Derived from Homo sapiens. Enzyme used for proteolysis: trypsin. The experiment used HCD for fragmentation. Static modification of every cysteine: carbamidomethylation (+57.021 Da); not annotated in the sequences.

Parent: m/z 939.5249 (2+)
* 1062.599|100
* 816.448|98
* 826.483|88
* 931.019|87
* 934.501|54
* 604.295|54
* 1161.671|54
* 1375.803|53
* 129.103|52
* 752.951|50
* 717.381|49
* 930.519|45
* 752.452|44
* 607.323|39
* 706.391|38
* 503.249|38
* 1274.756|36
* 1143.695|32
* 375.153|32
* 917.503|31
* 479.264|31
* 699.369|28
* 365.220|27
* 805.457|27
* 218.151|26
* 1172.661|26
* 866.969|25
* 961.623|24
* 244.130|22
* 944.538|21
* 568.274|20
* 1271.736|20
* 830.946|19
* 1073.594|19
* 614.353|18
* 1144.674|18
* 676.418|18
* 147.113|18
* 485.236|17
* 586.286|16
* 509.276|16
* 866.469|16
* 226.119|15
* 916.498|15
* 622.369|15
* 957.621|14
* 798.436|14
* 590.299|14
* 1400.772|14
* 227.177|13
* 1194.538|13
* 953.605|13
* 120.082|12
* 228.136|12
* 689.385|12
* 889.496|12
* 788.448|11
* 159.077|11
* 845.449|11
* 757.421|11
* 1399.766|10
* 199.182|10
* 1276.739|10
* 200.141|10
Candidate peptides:
* TGTDKTLVKEVVQNFAK (0.99)
Modified residues: none | Elemental formula: C83H140N22O27 | Theoretical neutral mass: 1877.0258 Da | Intensity explained: 78% | Protein: Coactosin-like protein (COTL1, Q14019) | Position in protein: 94-110 | Observed mass: 1877.035 Da
Fragment assignments: 120.082 [Imm-F] | 129.103 [y1-H2O] | 147.113 [y1] | 159.077 [b2] | 200.141 [y2-H2O] | 218.151 [y2] | 228.136 [internal VQ] | 244.130 [internal DK] | 365.220 [y3] | 375.153 [b4] | 479.264 [y4] | 485.236 [b5-H2O] | 503.249 [b5] | 586.286 [b6-H2O] | 590.299 [y5-NH3] | 604.295 [b6] | 607.323 [y5] | 689.385 [a7] | 699.369 [b7-H2O] | 706.391 [y6] | 717.381 [b7] | 752.452 [y13++] | 752.951 [y13++ isotope] | 757.421 [b14++] | 798.436 [b8-H2O] | 805.457 [y7] | 816.448 [b8] | 830.946 [b15++] | 866.469 [b16++] | 866.969 [b16++ isotope] | 916.498 [y8-H2O] | 930.519 [parent-H2O++] | 931.019 [parent-NH3++] | 934.501 [y8] | 944.538 [b9] | 1062.599 [y9] | 1073.594 [b10] | 1161.671 [y10] | 1172.661 [b11] | 1271.736 [b12] | 1274.756 [y11] | 1375.803 [y12] | 1399.766 [b13] | 1400.772 [b13 isotope]